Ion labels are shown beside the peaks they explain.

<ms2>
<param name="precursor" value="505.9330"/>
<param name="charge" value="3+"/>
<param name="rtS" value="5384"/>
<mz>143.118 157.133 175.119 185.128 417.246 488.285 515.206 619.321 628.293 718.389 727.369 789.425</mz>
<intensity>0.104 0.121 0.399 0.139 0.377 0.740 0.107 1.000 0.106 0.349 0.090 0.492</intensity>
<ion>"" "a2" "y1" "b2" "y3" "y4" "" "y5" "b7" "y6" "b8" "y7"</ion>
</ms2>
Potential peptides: {"IAEDAGAVAVMALER": "99%"}
Modifications: none | Elemental formula: C64H110N18O22S | Calculated mass: 1514.7763 Da | Mass error: +0.6 ppm | Bond coverage: 8 of 14 | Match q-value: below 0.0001 | Measured neutral mass: 1514.777 Da | Residues the ladder does not order: I1-A2, E3-A7, L13-E14

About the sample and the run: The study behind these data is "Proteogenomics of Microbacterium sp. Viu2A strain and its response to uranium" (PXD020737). The analysed material came from Microbacterium sp. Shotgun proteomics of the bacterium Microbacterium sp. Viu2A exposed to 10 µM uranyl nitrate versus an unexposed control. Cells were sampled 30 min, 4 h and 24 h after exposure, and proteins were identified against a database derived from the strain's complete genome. Proteolytic enzyme: trypsin. MS instrument: Q Exactive HF.